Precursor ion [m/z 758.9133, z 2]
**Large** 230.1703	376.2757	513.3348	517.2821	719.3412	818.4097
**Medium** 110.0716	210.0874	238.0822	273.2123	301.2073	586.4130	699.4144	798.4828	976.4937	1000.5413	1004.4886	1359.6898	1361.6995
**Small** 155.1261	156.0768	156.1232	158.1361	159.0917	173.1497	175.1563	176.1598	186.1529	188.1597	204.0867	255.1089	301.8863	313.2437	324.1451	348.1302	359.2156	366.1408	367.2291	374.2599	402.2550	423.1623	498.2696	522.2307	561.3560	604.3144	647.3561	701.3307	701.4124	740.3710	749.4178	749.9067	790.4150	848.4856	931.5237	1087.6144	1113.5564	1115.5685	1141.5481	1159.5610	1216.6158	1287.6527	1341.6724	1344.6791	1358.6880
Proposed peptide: (+229.16)-ATDSDVWHK(+229.16)
Match confidence: very high, 99%
Precursor mass error: +2.2 ppm | Bond coverage: 8 of 8 | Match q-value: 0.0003 | Taxon: Mus musculus | Precursor neutral mass: 1515.812 Da
Peaks accounted for:
110.07: imm H
159.09: imm W
230.17: tag ion
273.21: a1
301.21: b1
324.15: internal-WH
374.26: a2
376.28: y1
402.26: b2
513.33: y2
517.28: b3
604.31: b4
699.41: y3
701.33: b5-H2O
719.34: b5
749.91: parent-H2O^2+
790.42: a6
798.48: y4
818.41: b6
976.49: a7
1000.54: y6
1004.49: b7
1113.56: a8
1115.57: y7
1141.55: b8
1216.62: y8

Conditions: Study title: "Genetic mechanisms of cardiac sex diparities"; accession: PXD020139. The sample under study is from Mus musculus. Proteins were digested with trypsin. The measurements used Q Exactive HF as the mass spectrometer and HCD for fragmentation.